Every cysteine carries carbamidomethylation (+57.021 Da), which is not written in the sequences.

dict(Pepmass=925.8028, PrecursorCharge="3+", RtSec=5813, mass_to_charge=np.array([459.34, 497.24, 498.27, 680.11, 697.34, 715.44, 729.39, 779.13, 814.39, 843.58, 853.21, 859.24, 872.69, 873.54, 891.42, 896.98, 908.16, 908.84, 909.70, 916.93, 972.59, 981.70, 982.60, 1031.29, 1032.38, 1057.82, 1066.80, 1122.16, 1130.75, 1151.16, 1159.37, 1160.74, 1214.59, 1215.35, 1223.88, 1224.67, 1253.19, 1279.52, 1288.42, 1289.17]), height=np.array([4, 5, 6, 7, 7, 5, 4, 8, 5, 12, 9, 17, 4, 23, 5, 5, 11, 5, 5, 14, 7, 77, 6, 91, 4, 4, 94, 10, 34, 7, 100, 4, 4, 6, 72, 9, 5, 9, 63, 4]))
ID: SLEEGQAVEFEVVEGDR[Label:13C(6)15N(4)]GPQAANVVK[Label:13C(6)15N(2)] (99%)
Modified residues: a heavy SILAC label on R17 and a heavy SILAC label on K26 | Theoretical neutral mass: 2774.3842 Da | Precursor mass error: +0.9 ppm | Intensity explained: 90% | Bonds covered: 14 of 25 | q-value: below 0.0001 | From protein: Cold shock protein CspA (cspA, Q7A2R8) | Taxon: Staphylococcus aureus | Precursor neutral mass: 2774.387 Da | Residues whose order the peaks leave open: E14-R17, G18-K26
Marked peaks:
1159.37	y22^2
1066.80	y20^2
1031.29	y19^2
981.70	y18^2
1223.88	y23^2
1288.42	y24^2
1130.75	y21^2
873.54	y9-H2O
859.24	y24^3
916.93	y17^2
843.58	y16^2
908.16	y17-H2O^2
1279.52	y24-H2O^2 or y24-NH3^2
853.21	y24-H2O^3
779.13	y15^2
680.11	y13^2
972.59	y18-H2O^2
697.34	b7-H2O
498.27	b5-H2O
896.98	y25^3
814.39	b8
715.44	b7
891.42	y9
729.39	y14^2
459.34	b4
1214.59	y23-H2O^2

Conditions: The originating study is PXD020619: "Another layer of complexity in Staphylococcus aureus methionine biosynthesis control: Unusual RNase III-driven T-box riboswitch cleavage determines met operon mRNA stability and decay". The sample comes from Staphylococcus aureus subsp. aureus str. Newman. Digest: trypsin. Which fragmentation method? CID. Fragments were measured at unit resolution, so match them within 0.5 m/z.